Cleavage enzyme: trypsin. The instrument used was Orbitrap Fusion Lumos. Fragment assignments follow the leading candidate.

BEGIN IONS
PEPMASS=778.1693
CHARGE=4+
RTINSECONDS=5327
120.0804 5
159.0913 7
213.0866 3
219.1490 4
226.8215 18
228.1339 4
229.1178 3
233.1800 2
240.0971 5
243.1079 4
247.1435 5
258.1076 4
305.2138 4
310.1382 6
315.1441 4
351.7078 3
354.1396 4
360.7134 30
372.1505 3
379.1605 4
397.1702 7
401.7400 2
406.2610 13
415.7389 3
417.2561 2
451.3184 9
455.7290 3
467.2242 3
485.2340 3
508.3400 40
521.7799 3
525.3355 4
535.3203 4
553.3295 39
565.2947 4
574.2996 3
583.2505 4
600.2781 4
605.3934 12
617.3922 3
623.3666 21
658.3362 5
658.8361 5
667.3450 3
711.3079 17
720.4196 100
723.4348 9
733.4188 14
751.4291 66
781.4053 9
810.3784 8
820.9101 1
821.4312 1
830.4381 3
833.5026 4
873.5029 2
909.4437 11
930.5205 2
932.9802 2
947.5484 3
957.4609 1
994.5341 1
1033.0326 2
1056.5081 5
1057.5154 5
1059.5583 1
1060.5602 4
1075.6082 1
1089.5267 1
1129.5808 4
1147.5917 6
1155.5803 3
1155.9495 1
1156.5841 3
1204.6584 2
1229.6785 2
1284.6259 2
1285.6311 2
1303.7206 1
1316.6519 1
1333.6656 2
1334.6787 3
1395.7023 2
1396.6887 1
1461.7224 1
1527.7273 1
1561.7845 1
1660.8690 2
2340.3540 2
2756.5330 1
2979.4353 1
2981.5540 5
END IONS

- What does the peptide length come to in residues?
  It has 22 residues.

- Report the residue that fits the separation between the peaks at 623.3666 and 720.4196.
  gap=97.0530; residue=proline (P); residue mass=97.0528

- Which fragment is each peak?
  120.0804 -> Imm-F, 159.0913 -> Imm-W, 213.0866 -> internal-PD, 219.1490 -> internal-VF-28, 228.1339 -> internal-QV, 229.1178 -> internal-VE, 240.0971 -> internal-EQ-18, 243.1079 -> internal-QN, 247.1435 -> internal-VF, 258.1076 -> internal-EQ, 305.2138 -> tag ion, 310.1382 -> internal-PPD, 315.1441 -> internal-WQ, 351.7078 -> y4-18^2, 354.1396 -> internal-EQN-18, 360.7134 -> y4^2, 372.1505 -> internal-EQN, 397.1702 -> internal-PPDS, 406.2610 -> b1, 417.2561 -> y5^2, 451.3184 -> y1, 485.2340 -> internal-EQNL, 508.3400 -> y2, 525.3355 -> a2, 535.3203 -> b2-18, 553.3295 -> b2, 583.2505 -> internal-PPDSW, 623.3666 -> y3, 711.3079 -> internal-PPDSWQ, 720.4196 -> y4, 723.4348 -> a4, 733.4188 -> b4-18, 751.4291 -> b4, 833.5026 -> y5, 930.5205 -> y6-17, 947.5484 -> y6, 1060.5602 -> b7, 1075.6082 -> y7, 1129.5808 -> b8-18, 1147.5917 -> b8, 1303.7206 -> y9, 1333.6656 -> b9, 1334.6787 -> b9 13C, 1461.7224 -> b10

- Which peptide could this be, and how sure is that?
  (tmtpro)-TFPTPPDSWQVVFVEQNLPDGK(tmtpro)
Est. probability: 99%